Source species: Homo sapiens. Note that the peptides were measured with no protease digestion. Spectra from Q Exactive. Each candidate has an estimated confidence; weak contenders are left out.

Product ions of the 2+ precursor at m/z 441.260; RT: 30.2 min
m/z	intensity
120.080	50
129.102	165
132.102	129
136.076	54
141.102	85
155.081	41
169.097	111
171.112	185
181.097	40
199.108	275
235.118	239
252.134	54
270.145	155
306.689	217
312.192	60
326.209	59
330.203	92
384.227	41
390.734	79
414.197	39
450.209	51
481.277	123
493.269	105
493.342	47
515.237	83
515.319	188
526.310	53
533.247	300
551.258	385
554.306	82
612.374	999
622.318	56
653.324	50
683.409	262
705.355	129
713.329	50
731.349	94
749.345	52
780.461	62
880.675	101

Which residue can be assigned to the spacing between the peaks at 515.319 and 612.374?
They sit 97.055 apart, and that matches proline (P) (residue mass 97.053).

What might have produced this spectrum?
TPAPPSAKL
Estimated confidence: 95%

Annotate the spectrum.
132.102: y1
141.102: PA-CO internal
169.097: PA internal
171.112: a2
181.097: b2-H2O
199.108: b2
252.134: b3-H2O
270.145: b3
306.689: y6++
384.227: PSAK internal
390.734: y8++
481.277: PPSAK internal
515.319: y5
612.374: y6
622.318: b7
683.409: y7
780.461: y8

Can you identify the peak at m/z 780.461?
Ion y8 is the peak at m/z 780.461: the last 8 residues (PAPPSAKL), charge 1+.

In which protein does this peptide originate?
CLOCK-interacting pacemaker (CIPC, Q9C0C6), residues 214 to 222.

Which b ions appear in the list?
b2, b3 and b7.

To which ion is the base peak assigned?
The peak at m/z 612.374 is assigned to y6, which represents the last 6 residues (PPSAKL), charge 1+.